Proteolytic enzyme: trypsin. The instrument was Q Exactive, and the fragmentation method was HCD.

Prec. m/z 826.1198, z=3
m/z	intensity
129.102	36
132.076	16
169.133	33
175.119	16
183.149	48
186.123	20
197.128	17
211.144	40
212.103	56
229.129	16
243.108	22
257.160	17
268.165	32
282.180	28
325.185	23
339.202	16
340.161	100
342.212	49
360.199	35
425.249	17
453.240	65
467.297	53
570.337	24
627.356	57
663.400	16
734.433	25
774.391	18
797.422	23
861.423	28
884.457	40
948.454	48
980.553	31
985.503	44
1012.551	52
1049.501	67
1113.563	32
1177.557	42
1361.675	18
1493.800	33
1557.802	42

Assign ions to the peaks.
- y1, 175.119
- y4, 360.199
- y6, 570.337
- y7, 627.356
- y8, 774.391
- y9, 861.423
- y10, 948.454
- y11, 1049.501
- y12, 1177.557
- y14, 1361.675
- y16, 1557.802
- y21^2+, 1012.551
- b2, 211.144
- b3, 325.185
- b4, 453.240
- y2-NH3, 229.129
- y9-CH4SO, 797.422
- y10-CH4SO, 884.457
- y11-CH4SO, 985.503
- y12-CH4SO, 1113.563
- y16-CH4SO, 1493.800
- y21-CH4SO^2+, 980.553
- a2, 183.149
- a4, 425.249
- int PV-CO, 169.133
- int GK, 186.123
- int PV, 197.128
- int PN, 212.103
- int NQ, 243.108
- int AGK, 257.160
- int PVA, 268.165
- int PLA, 282.180
- int QPL, 339.202
- int PNQ, 340.161
- int PLAGK, 467.297

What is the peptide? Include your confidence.
LPNQPLAGKPVAIQTSSM[Oxidation]GPIGGAR (prob. 99%)

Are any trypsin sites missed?
The peptide contains none.